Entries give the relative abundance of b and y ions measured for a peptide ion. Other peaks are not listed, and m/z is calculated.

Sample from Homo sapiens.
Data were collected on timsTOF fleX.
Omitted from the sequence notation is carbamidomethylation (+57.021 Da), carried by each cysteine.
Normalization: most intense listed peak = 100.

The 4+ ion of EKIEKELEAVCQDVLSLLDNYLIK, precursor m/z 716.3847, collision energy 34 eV
500.271 = 67 = b4
767.430 = 67 = y13^2
786.882 = 48 = b13^2
870.493 = 58 = b7
878.498 = 53 = y7
932.498 = 40 = y16^2
936.475 = 63 = b16^2
991.582 = 100 = y8
993.017 = 88 = b17^2
999.536 = 58 = b8
1070.573 = 18 = b9
1078.614 = 75 = y9
1169.641 = 85 = b10
1191.698 = 87 = y10

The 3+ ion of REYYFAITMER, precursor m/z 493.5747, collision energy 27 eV
536.250 = 36 = y4
597.287 = 86 = y9^2
830.383 = 36 = b6
867.439 = 86 = y7
943.467 = 100 = b7

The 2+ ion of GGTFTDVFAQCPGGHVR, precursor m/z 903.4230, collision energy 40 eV
825.378 = 53 = b8
896.415 = 16 = b9
910.431 = 38 = y8
981.468 = 100 = y9
1024.473 = 61 = b10
1128.537 = 72 = y10
1227.605 = 49 = y11

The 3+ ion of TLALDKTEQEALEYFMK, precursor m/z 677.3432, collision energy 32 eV
399.260 = 55 = b4
872.472 = 30 = b8
901.449 = 27 = y7
908.445 = 100 = y15^2
1030.491 = 67 = y8

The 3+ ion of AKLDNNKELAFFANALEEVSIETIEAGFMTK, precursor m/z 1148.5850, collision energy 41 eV
880.970 = 74 = b16^2
896.455 = 12 = y8
945.491 = 100 = b17^2
997.502 = 71 = y9
1010.013 = 32 = b18^2
1059.547 = 56 = b19^2
1100.546 = 48 = y20^2
1126.545 = 51 = y10
1159.605 = 61 = b21^2
1174.080 = 30 = y21^2

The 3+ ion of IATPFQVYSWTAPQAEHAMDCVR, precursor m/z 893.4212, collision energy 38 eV
680.285 = 65 = y5
879.888 = 70 = y15^2
961.420 = 100 = y16^2
1010.954 = 66 = y17^2
1017.424 = 28 = y8
1074.983 = 55 = y18^2

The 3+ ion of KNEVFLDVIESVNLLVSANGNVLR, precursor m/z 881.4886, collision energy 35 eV
744.391 = 33 = b13^2
830.448 = 20 = y8
857.475 = 100 = b15^2
929.516 = 80 = y9
945.504 = 56 = b8
950.525 = 82 = b17^2
1042.600 = 15 = y10
1058.588 = 82 = b9

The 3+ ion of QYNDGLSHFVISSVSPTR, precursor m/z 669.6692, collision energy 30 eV
460.251 = 91 = y4
801.418 = 51 = y15^2
858.439 = 76 = y16^2
939.971 = 100 = y17^2
945.536 = 69 = y9
1092.605 = 61 = y10